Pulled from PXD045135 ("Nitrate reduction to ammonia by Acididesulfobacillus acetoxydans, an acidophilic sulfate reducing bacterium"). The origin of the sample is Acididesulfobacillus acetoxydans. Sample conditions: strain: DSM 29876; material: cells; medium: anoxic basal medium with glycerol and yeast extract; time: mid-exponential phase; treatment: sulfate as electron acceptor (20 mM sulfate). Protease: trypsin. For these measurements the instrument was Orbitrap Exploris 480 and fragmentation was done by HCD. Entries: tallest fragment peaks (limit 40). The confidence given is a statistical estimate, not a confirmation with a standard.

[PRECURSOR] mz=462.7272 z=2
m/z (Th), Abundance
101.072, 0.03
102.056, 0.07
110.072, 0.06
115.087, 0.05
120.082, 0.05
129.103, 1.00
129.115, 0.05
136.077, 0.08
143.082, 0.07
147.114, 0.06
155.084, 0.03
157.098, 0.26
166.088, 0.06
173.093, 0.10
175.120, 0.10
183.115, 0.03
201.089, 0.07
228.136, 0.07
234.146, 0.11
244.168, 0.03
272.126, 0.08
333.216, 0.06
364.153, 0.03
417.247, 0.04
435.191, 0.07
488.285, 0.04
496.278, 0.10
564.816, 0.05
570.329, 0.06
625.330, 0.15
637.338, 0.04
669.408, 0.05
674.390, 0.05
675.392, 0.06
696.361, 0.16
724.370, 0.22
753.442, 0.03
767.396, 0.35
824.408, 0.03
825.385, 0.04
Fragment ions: 175.12: y1+; 417.25: y3+; 637.34: y5+; 724.37: y6+; 201.09: b2+; 173.09: a2+; 102.06: Imm-E; 129.12: Imm-R; 136.08: Imm-Y
Sequences that fit:
1. AESGYLER: fairly confident
Chemical formula: C39H61N11O15; Monoisotopic mass: 923.4349 Da; Precursor error: +5.4 ppm; Matched intensity: 19%; Source protein: Chromosome partition protein Smc (smc, A0A8S0WHI2); Measured neutral mass: 923.440 Da
Looks chimeric with: GVAAEYVSK [z=2] - 147.11: y1+; 157.10: b2+; 228.14: b3+; 234.15: y2+; 333.22: y3+; 496.28: y4+; 696.36: y6+; 767.40: y7+